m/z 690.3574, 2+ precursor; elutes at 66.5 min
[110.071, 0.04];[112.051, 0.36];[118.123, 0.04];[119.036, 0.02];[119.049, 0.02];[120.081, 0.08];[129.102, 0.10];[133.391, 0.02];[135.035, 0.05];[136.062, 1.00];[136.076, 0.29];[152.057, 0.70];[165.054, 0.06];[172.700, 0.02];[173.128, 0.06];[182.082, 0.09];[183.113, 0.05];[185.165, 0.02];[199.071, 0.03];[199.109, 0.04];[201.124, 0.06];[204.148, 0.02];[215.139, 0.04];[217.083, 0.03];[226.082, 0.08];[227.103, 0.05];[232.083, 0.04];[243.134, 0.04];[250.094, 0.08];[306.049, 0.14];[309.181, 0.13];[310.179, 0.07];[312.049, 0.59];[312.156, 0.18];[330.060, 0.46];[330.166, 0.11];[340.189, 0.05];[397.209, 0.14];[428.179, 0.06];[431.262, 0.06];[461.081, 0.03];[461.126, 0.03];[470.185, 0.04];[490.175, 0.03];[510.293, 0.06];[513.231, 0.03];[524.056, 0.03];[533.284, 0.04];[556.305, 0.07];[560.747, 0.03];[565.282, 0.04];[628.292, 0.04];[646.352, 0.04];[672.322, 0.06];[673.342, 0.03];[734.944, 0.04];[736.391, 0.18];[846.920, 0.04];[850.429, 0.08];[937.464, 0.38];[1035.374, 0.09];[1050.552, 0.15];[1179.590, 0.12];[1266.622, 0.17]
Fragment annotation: {"y1 +Y": 182.08, "y2 +K": 310.18, "y3 +S": 397.21, "y4 +I": 510.29, "y6 +PE": 736.39, "y7 +N": 850.43, "y8 +S": 937.46, "y9 +L": 1050.55, "y10 +E": 1179.59, "y11 +S": 1266.62, "b2 +LS": 201.12, "b3 +E": 330.17, "b2-H2O": 183.11, "b3-H2O": 312.16, "a2": 173.13, "int PEI": 340.19, "int SNPE": 428.18, "imm Y": 136.08}
Possible sequences:
1. LSELSNPEISKY, 99%
Bond coverage: 10 of 11 | Protein's organism: Homo sapiens | Neutral mass: 1378.700 Da | Stretches of unproven order: P7-E8

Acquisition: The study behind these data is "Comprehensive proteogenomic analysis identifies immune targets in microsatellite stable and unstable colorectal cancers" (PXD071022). Sample source (organism): Homo sapiens. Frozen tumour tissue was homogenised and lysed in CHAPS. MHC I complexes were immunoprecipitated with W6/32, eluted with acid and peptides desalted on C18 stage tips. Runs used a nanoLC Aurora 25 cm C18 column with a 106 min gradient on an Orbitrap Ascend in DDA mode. Conditions of this sample: material: primary tumor tissue (rectum); clinical group: rectum adenocarcinoma; extract: HLA class I peptides (W6/32 immunoprecipitation). No protease was used to prepare these peptides. What were the spectra measured on? Orbitrap Ascend.